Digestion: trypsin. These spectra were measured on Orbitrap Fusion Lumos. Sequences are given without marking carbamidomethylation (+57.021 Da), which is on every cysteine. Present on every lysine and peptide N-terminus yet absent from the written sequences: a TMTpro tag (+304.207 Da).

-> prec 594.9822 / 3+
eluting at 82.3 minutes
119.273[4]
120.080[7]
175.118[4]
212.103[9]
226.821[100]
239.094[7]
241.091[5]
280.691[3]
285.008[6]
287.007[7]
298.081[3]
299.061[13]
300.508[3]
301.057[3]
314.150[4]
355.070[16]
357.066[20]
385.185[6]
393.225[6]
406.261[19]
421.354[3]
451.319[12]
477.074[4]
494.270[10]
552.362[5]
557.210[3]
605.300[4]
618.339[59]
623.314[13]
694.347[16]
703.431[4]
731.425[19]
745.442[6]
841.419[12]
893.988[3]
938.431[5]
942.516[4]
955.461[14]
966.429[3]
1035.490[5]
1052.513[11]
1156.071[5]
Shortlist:
  TPDLPNFAETFAR - 0.99
Modifications: only the fixed ones
Theoretical neutral mass: 1781.9273 Da
Error: -1.4 ppm
Intensity explained: 47%
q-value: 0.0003
Annotation:
F immonium: 120.080
y1: 175.118
internal PN: 212.103
y3: 393.225
b1: 406.261
y4: 494.270
y5-H2O: 605.300
b3: 618.339
y5: 623.314
y6: 694.347
a4: 703.431
b4: 731.425
y7: 841.419
y8-NH3: 938.431
b6: 942.516
y8: 955.461
y9-NH3: 1035.490
y9: 1052.513